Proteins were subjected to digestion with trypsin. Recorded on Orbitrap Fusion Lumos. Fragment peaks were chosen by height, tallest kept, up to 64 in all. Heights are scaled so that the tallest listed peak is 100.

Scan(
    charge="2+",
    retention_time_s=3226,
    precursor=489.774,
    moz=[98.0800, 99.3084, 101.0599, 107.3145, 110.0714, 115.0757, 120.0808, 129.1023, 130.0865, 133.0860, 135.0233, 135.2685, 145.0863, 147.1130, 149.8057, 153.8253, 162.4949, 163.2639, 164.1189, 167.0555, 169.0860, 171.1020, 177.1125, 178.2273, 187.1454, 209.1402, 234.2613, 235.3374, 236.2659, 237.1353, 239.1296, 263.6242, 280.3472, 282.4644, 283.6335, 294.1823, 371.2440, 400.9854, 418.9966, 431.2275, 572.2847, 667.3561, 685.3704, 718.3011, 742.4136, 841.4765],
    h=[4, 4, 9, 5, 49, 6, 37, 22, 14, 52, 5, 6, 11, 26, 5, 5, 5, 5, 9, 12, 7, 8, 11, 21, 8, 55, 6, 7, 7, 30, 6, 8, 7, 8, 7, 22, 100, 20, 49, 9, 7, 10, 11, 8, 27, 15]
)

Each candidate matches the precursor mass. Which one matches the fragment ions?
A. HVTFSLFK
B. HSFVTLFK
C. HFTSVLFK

A fits best.

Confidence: near certain, 99%
Peak assignments: H immonium (110.0714), F immonium (120.0808), y1-H2O (129.1023), y1-NH3 (130.0865), y1 (147.1130), a2 (209.1402), b2 (237.1353), y2 (294.1823), b5 (572.2847), b6-H2O (667.3561), b6 (685.3704), y6 (742.4136), y7 (841.4765)